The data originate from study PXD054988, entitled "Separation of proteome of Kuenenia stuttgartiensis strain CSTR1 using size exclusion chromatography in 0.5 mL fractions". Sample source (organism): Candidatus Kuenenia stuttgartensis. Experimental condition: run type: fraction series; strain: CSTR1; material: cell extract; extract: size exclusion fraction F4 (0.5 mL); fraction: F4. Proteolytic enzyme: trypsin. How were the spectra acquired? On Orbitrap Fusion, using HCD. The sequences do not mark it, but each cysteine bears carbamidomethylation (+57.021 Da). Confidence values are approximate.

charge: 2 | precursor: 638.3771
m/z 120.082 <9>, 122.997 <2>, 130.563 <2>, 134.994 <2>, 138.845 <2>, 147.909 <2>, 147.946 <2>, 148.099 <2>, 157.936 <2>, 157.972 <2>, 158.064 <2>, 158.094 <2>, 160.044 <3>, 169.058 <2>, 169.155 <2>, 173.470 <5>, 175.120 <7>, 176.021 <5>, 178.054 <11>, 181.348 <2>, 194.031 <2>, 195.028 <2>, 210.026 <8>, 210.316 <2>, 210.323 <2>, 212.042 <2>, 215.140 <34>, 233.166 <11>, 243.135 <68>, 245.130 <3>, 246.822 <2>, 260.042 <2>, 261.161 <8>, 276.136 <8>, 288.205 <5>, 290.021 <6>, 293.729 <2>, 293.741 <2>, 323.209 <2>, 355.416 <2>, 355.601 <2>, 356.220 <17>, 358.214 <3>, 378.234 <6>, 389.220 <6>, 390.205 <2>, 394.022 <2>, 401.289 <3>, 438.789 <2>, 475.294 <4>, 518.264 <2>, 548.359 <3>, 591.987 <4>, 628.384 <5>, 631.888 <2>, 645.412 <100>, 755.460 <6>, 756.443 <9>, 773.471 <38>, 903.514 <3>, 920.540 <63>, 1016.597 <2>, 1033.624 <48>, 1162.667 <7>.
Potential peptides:
1. LELFQPFIIR: 99%
Mods: none
Precursor mass error: +0.7 ppm
Share of listed intensity explained: 81%
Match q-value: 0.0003
Taxon: Kuenenia stuttgartiensis
Precursor neutral mass: 1274.740 Da
Order not shown by the fragments: none
Peak labels: 120.082 F immonium, 158.094 y1-NH3, 175.120 y1, 215.140 a2, 233.166 internal LF-CO, 243.135 b2, 245.130 internal PF, 261.161 internal LF, 276.136 internal FQ, 288.205 y2, 323.209 y5^2, 356.220 b3, 358.214 internal PFI, 389.220 internal LFQ, 390.205 internal ELF, 401.289 y3, 518.264 internal ELFQ, 548.359 y4, 628.384 y5-NH3, 645.412 y5, 756.443 y6-NH3, 773.471 y6, 903.514 y7-NH3, 920.540 y7, 1016.597 y8-NH3, 1033.624 y8, 1162.667 y9